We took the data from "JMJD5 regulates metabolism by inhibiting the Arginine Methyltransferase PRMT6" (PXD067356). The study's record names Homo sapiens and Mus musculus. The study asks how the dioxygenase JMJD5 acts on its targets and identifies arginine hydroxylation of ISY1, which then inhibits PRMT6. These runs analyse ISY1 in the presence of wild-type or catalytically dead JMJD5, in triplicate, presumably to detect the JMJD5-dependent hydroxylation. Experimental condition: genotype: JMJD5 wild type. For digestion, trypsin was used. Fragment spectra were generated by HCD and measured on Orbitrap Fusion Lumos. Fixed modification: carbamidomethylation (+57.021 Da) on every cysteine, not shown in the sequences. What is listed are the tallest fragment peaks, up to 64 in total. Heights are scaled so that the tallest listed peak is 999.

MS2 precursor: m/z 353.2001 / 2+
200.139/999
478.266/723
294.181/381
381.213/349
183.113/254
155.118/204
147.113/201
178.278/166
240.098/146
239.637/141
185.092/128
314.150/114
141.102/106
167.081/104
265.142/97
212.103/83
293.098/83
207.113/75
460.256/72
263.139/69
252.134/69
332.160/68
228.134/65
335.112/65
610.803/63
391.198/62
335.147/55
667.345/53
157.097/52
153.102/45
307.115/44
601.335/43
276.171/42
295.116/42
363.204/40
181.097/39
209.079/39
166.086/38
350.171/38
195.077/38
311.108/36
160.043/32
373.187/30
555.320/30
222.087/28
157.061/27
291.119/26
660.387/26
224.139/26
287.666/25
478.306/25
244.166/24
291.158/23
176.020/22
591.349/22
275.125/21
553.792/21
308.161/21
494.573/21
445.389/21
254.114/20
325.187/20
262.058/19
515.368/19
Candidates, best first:
* AVGPSFK (medium)
Peak assignments: 147.11 y1, 153.10 b2-H2O, 157.10 internal-VG, 167.08 internal-PS-H2O, 185.09 internal-PS, 200.14 a3, 228.13 b3, 239.64 y4^2, 276.17 y2-H2O, 294.18 y2, 314.15 internal-PSF-H2O, 325.19 b4, 332.16 internal-PSF, 363.20 y3-H2O, 381.21 y3, 460.26 y4-H2O, 478.27 y4